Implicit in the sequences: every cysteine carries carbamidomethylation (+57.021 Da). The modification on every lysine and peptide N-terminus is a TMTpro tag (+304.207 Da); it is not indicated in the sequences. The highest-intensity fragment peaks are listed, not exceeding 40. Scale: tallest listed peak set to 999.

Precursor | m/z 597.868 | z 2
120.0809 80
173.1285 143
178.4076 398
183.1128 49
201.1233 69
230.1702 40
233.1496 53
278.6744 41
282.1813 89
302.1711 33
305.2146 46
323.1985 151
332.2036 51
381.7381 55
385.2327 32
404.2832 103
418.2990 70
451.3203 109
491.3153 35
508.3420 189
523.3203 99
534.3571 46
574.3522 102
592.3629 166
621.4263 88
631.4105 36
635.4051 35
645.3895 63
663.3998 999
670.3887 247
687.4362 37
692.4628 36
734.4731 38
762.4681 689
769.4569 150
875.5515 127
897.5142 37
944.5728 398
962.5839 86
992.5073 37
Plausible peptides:
* VSTAVLSIT, probability 0.99
Formula: C47[13C]7H96N10[15N]2O17
Protein's organism: Homo sapiens
Peptide ends: one end was not made by the enzyme
Marked peaks: [(233.1496, "y2"), (404.2832, "b1"), (491.3153, "b2"), (592.3629, "b3"), (663.3998, "b4"), (762.4681, "b5"), (875.5515, "b6"), (962.5839, "b7"), (302.1711, "y3-H2O"), (574.3522, "b3-H2O"), (645.3895, "b4-H2O"), (944.5728, "b7-H2O"), (635.4051, "a4"), (734.4731, "a5"), (173.1285, "int. LS-CO"), (183.1128, "int. LS-H2O"), (201.1233, "int. LS"), (305.2146, "intact tag")]

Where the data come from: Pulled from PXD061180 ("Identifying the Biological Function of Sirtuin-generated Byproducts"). The specimen is from Homo sapiens. Protein cleavage by trypsin. Spectra from Orbitrap Fusion Lumos, fragmentation method HCD.